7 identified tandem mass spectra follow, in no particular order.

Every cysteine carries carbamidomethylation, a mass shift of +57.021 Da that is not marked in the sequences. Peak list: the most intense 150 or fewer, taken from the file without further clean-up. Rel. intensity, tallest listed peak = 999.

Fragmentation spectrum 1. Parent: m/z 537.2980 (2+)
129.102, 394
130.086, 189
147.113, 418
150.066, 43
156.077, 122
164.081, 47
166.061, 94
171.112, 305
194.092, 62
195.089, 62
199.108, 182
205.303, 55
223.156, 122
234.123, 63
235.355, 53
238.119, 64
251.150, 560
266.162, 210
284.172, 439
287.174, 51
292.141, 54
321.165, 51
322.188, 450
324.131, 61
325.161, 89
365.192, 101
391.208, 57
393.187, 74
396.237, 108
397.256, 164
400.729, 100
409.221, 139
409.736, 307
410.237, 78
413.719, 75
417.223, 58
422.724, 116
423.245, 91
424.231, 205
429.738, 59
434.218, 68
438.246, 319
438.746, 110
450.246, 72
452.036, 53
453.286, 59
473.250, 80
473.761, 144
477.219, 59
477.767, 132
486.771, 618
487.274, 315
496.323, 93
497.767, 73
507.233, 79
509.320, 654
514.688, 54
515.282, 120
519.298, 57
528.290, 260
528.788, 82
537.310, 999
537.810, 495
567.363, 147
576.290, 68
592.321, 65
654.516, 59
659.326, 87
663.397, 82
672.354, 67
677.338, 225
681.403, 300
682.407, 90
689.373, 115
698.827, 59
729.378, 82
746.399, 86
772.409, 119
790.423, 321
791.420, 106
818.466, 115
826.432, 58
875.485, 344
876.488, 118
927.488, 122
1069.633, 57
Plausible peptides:
1. TPGHNAVLHK 0.99
Explained intensity: 57%; Backbone bonds with an ion: 9 of 9; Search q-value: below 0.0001
Fragment annotation: y1-H2O = 129.102, y1-NH3 = 130.086, y1 = 147.113, a2 = 171.112, internal GH = 195.089, b2 = 199.108, internal LH-CO = 223.156, b3-H2O = 238.119, internal LH = 251.150, y2-H2O = 266.162, y2 = 284.172, internal PGH = 292.141, a4 = 365.192, b4 = 393.187, y3 = 397.256, y7 2+ = 409.736, y7 2+ M+1 = 410.237, y8-NH3 2+ = 429.738, y8 2+ = 438.246, y8 2+ M+1 = 438.746, internal PGHNA = 477.219, y9 2+ = 486.771, y9 2+ M+1 = 487.274, y4 = 496.323, b5 = 507.233, parent-H2O 2+ = 528.290, parent-H2O 2+ M+1 = 528.788, y5 = 567.363, internal PGHNAV = 576.290, b7-H2O = 659.326, b7 = 677.338, y6 = 681.403, y6 M+1 = 682.407, b8-H2O = 772.409, b8 = 790.423, b8 M+1 = 791.420, y7 = 818.466, y8 = 875.485, y8 M+1 = 876.488, b9 = 927.488

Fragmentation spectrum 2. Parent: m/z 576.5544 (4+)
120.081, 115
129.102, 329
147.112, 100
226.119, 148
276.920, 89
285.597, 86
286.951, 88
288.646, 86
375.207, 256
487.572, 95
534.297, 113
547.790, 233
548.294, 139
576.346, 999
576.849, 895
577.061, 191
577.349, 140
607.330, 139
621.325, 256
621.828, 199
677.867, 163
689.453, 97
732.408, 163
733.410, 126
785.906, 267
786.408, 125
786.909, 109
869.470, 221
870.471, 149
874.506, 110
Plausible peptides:
1. IRDAYIHPQFITDVMKPMK 0.90
Explained intensity: 50%; Backbone bonds with an ion: 8 of 18; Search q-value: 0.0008
Fragment annotation: imm(F) = 120.081, y1-H2O = 129.102, y1 = 147.112, internal PQ = 226.119, y3 = 375.207, b9 2+ = 547.790, b9 2+ M+1 = 548.294, b10 2+ = 621.325, b10 2+ M+1 = 621.828, b11 2+ = 677.867, b6 = 732.408, b6 M+1 = 733.410, b13 2+ = 785.906, b13 2+ M+1 = 786.408, b13 2+ M+2 = 786.909, b7 = 869.470, b7 M+1 = 870.471

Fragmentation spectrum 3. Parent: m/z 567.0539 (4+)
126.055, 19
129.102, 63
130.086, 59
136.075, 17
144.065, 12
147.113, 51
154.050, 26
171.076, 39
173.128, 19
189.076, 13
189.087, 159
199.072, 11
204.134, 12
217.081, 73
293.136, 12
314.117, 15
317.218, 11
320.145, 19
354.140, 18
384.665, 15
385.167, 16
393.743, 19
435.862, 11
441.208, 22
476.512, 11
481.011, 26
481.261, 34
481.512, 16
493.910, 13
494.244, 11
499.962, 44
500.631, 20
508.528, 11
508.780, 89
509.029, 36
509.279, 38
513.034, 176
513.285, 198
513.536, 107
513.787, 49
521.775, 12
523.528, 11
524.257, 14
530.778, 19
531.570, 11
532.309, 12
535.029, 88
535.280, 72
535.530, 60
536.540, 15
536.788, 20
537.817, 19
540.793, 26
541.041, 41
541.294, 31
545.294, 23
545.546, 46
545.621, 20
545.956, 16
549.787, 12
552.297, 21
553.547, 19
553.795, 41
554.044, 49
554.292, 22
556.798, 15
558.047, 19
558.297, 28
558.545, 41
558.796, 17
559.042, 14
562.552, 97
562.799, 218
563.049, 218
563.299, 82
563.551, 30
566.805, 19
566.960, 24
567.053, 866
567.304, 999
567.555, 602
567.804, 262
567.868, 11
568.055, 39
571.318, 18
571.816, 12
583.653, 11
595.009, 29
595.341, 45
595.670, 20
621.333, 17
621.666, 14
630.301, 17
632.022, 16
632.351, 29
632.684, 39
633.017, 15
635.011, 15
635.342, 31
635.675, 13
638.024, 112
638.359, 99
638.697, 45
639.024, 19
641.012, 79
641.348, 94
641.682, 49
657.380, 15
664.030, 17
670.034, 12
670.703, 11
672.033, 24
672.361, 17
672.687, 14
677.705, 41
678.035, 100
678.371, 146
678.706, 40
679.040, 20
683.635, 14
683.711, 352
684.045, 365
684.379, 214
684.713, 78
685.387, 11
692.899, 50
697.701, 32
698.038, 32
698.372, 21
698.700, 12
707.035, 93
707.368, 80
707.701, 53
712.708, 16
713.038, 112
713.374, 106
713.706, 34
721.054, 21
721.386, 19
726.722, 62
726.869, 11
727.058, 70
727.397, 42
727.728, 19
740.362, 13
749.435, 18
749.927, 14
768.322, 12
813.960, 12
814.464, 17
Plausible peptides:
1. SEHERELALREELIRQEK 0.99
Explained intensity: 70%; Backbone bonds with an ion: 11 of 17; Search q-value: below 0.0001
Fragment annotation: y1-H2O = 129.102, y1-NH3 = 130.086, y1 = 147.113, a2 = 189.087, b2-H2O = 199.072, b2 = 217.081, b5 2+ = 320.145, b3 = 354.140, b6 2+ = 384.665, y6 2+ = 393.743, b7 2+ = 441.208, b12 3+ = 493.910, b12 3+ M+1 = 494.244, y12 3+ = 499.962, y16 4+ = 513.034, y16 4+ M+1 = 513.285, y16 4+ M+2 = 513.536, y16 4+ M+3 = 513.787, y17 4+ = 545.294, y17 4+ M+1 = 545.546, parent-H2O 4+ = 562.552, parent-NH3 4+ = 562.799, parent-NH3 4+ M+1 = 563.049, parent-NH3 4+ M+2 = 563.299, parent-NH3 4+ M+3 = 563.551, parent 4+ = 567.053, parent 4+ M+1 = 567.304, parent 4+ M+2 = 567.555, parent 4+ M+3 = 567.804, y14 3+ = 595.009, y14 3+ M+1 = 595.341, y14 3+ M+2 = 595.670, b15 3+ = 621.333, b15 3+ M+1 = 621.666, y15 3+ = 638.024, y15 3+ M+1 = 638.359, y15 3+ M+2 = 638.697, y10 2+ = 657.380, y16 3+ = 683.711, y16 3+ M+1 = 684.045, y16 3+ M+2 = 684.379, y16 3+ M+3 = 684.713, y11 2+ = 692.899, b17 3+ = 707.035, b17 3+ M+1 = 707.368, b17 3+ M+2 = 707.701, y17 3+ = 726.722, y17 3+ M+1 = 727.058, y17 3+ M+2 = 727.397, y17 3+ M+3 = 727.728, b12 2+ = 740.362, y12 2+ = 749.435, b6 = 768.322, y13 2+ = 813.960, y13 2+ M+1 = 814.464

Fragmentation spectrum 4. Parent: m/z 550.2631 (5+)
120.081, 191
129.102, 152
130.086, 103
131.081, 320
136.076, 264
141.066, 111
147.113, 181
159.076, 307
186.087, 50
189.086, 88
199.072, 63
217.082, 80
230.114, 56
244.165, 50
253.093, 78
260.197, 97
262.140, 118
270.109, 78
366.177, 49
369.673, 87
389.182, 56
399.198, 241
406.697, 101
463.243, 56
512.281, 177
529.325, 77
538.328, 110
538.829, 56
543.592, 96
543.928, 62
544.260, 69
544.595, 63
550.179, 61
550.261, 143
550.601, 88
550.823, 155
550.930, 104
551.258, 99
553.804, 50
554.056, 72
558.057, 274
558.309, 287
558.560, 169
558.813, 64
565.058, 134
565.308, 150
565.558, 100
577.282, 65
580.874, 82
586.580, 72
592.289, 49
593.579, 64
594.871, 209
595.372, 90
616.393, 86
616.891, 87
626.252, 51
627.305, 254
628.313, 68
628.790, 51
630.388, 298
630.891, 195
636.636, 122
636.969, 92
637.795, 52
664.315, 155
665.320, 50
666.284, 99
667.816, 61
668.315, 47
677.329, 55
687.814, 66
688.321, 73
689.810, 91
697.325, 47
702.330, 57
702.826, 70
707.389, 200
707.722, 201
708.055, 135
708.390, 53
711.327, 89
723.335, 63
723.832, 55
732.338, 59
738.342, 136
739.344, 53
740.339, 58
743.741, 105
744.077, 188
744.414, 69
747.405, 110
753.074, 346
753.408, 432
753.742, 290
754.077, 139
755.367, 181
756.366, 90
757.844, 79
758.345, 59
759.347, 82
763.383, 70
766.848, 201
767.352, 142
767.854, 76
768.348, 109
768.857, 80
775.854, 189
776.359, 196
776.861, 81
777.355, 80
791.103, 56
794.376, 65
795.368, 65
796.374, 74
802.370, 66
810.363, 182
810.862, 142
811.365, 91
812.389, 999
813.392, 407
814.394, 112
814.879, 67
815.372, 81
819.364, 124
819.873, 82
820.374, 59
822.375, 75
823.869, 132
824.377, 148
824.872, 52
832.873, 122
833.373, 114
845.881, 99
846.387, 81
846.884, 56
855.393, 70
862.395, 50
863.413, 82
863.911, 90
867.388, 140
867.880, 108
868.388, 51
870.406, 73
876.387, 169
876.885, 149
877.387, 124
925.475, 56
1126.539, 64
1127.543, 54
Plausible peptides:
1. ASEFGHNVGNAIHDTASNIGQDLHDK 0.90
Explained intensity: 36%; Backbone bonds with an ion: 12 of 25; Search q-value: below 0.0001
Fragment annotation: imm(F) = 120.081, y1-H2O = 129.102, y1-NH3 = 130.086, a2 = 131.081, b2-H2O = 141.066, y1 = 147.113, b2 = 159.076, y2 = 262.140, b3-H2O = 270.109, internal IHD = 366.177, y6-NH3 2+ = 369.673, y3 = 399.198, y7 2+ = 406.697, y8 2+ = 463.243, y4 = 512.281, parent 5+ = 550.261, y5 = 627.305, y5 M+1 = 628.313, b13 2+ = 667.816, b13 2+ M+1 = 668.315, y6-NH3 = 738.342, y6-NH3 M+1 = 739.344, y6 = 755.367, y6 M+1 = 756.366, b15-H2O 2+ = 766.848, b15-H2O 2+ M+1 = 767.352, b15-H2O 2+ M+2 = 767.854, b15 2+ = 775.854, b15 2+ M+1 = 776.359, b15 2+ M+2 = 776.861, y7-H2O = 794.376, y7-NH3 = 795.368, b16-H2O 2+ = 802.370, y7 = 812.389, y7 M+1 = 813.392, y7 M+2 = 814.394, b8-H2O = 824.377, b17-H2O 2+ = 845.881, b17-H2O 2+ M+1 = 846.387, b17-H2O 2+ M+2 = 846.884, y8 = 925.475, y10 = 1126.539, y10 M+1 = 1127.543

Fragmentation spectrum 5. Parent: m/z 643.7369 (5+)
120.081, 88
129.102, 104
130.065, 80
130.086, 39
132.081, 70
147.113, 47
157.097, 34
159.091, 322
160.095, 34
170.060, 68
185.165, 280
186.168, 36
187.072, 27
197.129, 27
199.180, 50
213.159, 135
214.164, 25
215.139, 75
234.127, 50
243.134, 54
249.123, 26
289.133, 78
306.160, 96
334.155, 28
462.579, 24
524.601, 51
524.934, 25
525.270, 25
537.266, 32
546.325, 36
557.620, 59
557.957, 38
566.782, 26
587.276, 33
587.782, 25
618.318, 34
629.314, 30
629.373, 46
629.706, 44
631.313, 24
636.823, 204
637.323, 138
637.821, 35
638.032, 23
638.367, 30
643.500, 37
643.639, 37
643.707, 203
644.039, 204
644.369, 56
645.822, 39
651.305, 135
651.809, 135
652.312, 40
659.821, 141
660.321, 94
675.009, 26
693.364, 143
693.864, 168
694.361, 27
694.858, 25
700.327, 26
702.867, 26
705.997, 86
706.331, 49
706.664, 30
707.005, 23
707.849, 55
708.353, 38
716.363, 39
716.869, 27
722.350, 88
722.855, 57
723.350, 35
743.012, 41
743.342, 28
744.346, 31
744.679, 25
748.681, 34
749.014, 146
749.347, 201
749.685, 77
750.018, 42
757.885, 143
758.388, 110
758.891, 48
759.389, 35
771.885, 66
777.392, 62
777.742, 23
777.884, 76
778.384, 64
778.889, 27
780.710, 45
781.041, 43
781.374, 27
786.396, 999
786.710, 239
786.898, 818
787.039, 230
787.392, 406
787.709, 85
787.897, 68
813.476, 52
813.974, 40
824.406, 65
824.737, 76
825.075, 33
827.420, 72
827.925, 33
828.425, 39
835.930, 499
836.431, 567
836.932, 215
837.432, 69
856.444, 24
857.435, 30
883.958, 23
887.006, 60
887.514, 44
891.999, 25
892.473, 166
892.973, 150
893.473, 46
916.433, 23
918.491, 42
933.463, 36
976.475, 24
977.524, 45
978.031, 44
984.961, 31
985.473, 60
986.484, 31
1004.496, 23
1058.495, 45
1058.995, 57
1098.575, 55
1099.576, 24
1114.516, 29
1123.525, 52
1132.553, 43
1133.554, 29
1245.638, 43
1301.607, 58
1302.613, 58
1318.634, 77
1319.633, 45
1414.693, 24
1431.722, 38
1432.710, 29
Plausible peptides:
1. WFESNRIWAAGLIVGEISTRACHWRAK 0.90
Explained intensity: 63%; Backbone bonds with an ion: 11 of 26; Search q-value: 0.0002
Fragment annotation: imm(F) = 120.081, y1-H2O = 129.102, y1-NH3 = 130.086, y1 = 147.113, internal VG = 157.097, imm(W) = 159.091, imm(W) M+1 = 160.095, internal IV-CO = 185.165, internal IV-CO M+1 = 186.168, internal GE = 187.072, internal IV = 213.159, internal IV M+1 = 214.164, internal EI-CO = 215.139, internal EI = 243.134, a2 = 306.160, b2 = 334.155, y11 3+ = 462.579, y13 3+ = 524.601, y13 3+ M+1 = 524.934, y13 3+ M+2 = 525.270, y14 3+ = 557.620, y14 3+ M+1 = 557.957, b9-NH3 2+ = 587.276, b9-NH3 2+ M+1 = 587.782, b10 2+ = 631.313, y10 2+ = 636.823, y10 2+ M+1 = 637.323, y10 2+ M+2 = 637.821, b11-NH3 2+ = 651.305, b11-NH3 2+ M+1 = 651.809, b11-NH3 2+ M+2 = 652.312, b11 2+ = 659.821, b11 2+ M+1 = 660.321, y11 2+ = 693.364, y11 2+ M+1 = 693.864, y11 2+ M+2 = 694.361, y11 2+ M+3 = 694.858, b12-NH3 2+ = 707.849, b12-NH3 2+ M+1 = 708.353, b12 2+ = 716.363, b12 2+ M+1 = 716.869, y12 2+ = 757.885, y12 2+ M+1 = 758.388, y12 2+ M+2 = 758.891, y12 2+ M+3 = 759.389, y13-H2O 2+ = 777.392, y13-NH3 2+ = 777.884, y13-NH3 2+ M+1 = 778.384, y13-NH3 2+ M+2 = 778.889, y13 2+ = 786.396, y13 2+ M+1 = 786.898, y14-NH3 2+ = 827.420, y14-NH3 2+ M+1 = 827.925, y14-NH3 2+ M+2 = 828.425, y14 2+ = 835.930, y14 2+ M+1 = 836.431, y14 2+ M+2 = 836.932, y14 2+ M+3 = 837.432, y15-NH3 2+ = 883.958, y15 2+ = 892.473, y15 2+ M+1 = 892.973, y15 2+ M+2 = 893.473, b7-NH3 = 916.433, b7 = 933.463, y17 2+ = 977.524, y17 2+ M+1 = 978.031, b11-NH3 = 1301.607, b11-NH3 M+1 = 1302.613, b11 = 1318.634, b11 M+1 = 1319.633, b12-NH3 = 1414.693, b12 = 1431.722

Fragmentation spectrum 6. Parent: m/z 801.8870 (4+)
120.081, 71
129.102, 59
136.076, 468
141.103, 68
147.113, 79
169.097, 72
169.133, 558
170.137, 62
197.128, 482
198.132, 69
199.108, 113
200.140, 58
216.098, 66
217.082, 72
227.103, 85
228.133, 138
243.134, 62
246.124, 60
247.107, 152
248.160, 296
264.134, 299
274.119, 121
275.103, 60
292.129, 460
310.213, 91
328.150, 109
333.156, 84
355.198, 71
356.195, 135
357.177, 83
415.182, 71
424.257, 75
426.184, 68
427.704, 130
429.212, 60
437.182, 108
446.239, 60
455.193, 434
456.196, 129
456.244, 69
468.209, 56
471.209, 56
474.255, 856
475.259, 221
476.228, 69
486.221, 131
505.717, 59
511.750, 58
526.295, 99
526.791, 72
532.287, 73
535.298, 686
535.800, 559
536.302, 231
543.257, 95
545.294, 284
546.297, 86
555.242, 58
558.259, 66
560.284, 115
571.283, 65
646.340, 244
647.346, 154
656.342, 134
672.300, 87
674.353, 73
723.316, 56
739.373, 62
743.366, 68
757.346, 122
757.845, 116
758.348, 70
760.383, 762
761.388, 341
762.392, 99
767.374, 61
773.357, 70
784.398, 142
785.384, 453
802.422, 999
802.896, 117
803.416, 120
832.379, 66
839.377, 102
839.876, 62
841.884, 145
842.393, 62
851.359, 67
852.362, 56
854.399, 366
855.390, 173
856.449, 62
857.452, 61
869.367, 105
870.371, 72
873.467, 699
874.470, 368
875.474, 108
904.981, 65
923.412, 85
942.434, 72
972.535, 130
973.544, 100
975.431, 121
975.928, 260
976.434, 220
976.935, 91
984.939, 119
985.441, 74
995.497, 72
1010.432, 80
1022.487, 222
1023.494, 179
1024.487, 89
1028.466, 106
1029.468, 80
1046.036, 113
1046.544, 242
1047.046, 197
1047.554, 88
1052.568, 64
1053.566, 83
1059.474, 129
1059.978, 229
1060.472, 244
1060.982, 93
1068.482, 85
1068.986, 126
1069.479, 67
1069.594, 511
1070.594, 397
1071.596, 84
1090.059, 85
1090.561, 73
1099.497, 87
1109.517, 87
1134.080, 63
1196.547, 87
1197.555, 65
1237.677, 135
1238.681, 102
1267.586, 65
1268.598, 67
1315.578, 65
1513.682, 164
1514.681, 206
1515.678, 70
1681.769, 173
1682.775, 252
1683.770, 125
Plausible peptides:
1. QYYPTSEASSPADERVADPAPVINTAPETK 0.99
Explained intensity: 64%; Backbone bonds with an ion: 14 of 29; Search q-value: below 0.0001
Fragment annotation: y1-H2O = 129.102, imm(Y) = 136.076, internal PA-CO = 141.103, y1 = 147.113, internal PA = 169.097, internal PV-CO = 169.133, internal PV-CO M+1 = 170.137, internal PV = 197.128, internal PV M+1 = 198.132, internal PT = 199.108, internal IN-CO = 200.140, internal NT = 216.098, internal SE = 217.082, internal PE = 227.103, internal IN = 228.133, y2 = 248.160, a2 = 264.134, b2-H2O = 274.119, b2-NH3 = 275.103, b2 = 292.129, internal PVI = 310.213, internal PET = 328.150, internal PTSE = 415.182, internal PVIN = 424.257, b3-H2O = 437.182, b3 = 455.193, b3 M+1 = 456.196, y4-H2O = 456.244, y4 = 474.255, y4 M+1 = 475.259, internal PTSEA = 486.221, y10-H2O 2+ = 526.295, y10 2+ = 535.298, y10 2+ M+1 = 535.800, y10 2+ M+2 = 536.302, y5 = 545.294, y5 M+1 = 546.297, y6 = 646.340, y6 M+1 = 647.346, y7 = 760.383, y7 M+1 = 761.388, y7 M+2 = 762.392, b7-H2O = 851.359, b7-H2O M+1 = 852.362, y8-NH3 = 856.449, y8-NH3 M+1 = 857.452, b7 = 869.367, b7 M+1 = 870.371, y8 = 873.467, y8 M+1 = 874.470, y8 M+2 = 875.474, y9 = 972.535, y9 M+1 = 973.544, b18-H2O 2+ = 975.431, b18-NH3 2+ = 975.928, b18-NH3 2+ M+1 = 976.434, b18-NH3 2+ M+2 = 976.935, y20 2+ = 1046.036, y20 2+ M+1 = 1046.544, y20 2+ M+2 = 1047.046, y20 2+ M+3 = 1047.554, y10-NH3 = 1052.568, y10-NH3 M+1 = 1053.566, b20-H2O 2+ = 1059.474, b20-H2O 2+ M+1 = 1059.978, b20-H2O 2+ M+2 = 1060.472, b20-H2O 2+ M+3 = 1060.982, b20 2+ = 1068.482, b20 2+ M+1 = 1068.986, b20 2+ M+2 = 1069.479, y10 = 1069.594, y10 M+1 = 1070.594, y10 M+2 = 1071.596, y12 = 1237.677, y12 M+1 = 1238.681

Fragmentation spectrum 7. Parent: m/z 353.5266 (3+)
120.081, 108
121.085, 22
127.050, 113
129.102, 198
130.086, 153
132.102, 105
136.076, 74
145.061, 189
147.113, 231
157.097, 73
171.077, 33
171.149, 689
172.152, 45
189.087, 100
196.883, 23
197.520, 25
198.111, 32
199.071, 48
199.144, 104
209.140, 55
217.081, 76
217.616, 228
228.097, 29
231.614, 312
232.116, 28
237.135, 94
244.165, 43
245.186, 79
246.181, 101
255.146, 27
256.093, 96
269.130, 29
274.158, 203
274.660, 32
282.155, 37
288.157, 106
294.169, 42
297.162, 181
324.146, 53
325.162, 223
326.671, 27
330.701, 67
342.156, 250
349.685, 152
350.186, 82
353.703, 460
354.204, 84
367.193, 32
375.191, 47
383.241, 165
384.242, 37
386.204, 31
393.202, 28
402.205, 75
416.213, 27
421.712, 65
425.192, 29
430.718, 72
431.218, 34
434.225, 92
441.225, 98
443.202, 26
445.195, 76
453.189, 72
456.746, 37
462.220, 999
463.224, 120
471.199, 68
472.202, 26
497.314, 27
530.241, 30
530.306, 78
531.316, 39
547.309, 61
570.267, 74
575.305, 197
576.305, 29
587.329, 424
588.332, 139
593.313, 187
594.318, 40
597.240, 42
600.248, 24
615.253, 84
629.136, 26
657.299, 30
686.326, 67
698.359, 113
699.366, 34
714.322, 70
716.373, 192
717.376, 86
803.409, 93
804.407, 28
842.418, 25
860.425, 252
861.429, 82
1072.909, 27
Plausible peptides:
1. VVGSEGFHVK 0.99
Explained intensity: 42%; Backbone bonds with an ion: 8 of 9; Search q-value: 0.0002
Fragment annotation: imm(F) = 120.081, imm(F) M+1 = 121.085, y1-H2O = 129.102, y1-NH3 = 130.086, y1 = 147.113, a2 = 171.149, a2 M+1 = 172.152, b2 = 199.144, y2 = 246.181, y5 2+ = 294.169, internal GFH = 342.156, y6-H2O 2+ = 349.685, y6-H2O 2+ M+1 = 350.186, y3 = 383.241, y3 M+1 = 384.242, y7-H2O 2+ = 393.202, y7 2+ = 402.205, y8-H2O 2+ = 421.712, y8 2+ = 430.718, y8 2+ M+1 = 431.218, internal GFHV = 441.225, internal EGFH = 471.199, internal EGFH M+1 = 472.202, y4 = 530.306, y5 = 587.329, y5 M+1 = 588.332, y6-H2O = 698.359, y6-H2O M+1 = 699.366, y6 = 716.373, y6 M+1 = 717.376, y7 = 803.409, y7 M+1 = 804.407, y8-H2O = 842.418, y8 = 860.425, y8 M+1 = 861.429

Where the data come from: Taxon: Trichoplusia ni. Human UBR4/KCMF1/CALM1 E4 ubiquitin ligase complexes (wild type and deletions of the KCMF1 ZZ-DZB domain, the UBR4 BS2 domain or the UBR4 UBL domain) were purified from insect cells. LC-MS identified insect proteins that copurify with the complexes, looking for proteins lost on domain deletion. Digests with three proteases were used to map the native N-termini of the copurified proteins. Each run is a combined search result covering several complex variants. Recorded for this sample: strain: High Five cells; material: purified recombinant human UBR4/KCMF1/CALM1 complex with copurified insect proteins; extract: HisTrap affinity and size-exclusion purification. For digestion, trypsin was used. The peptide ions were fragmented by HCD; the mass spectrometer was Orbitrap Exploris 480.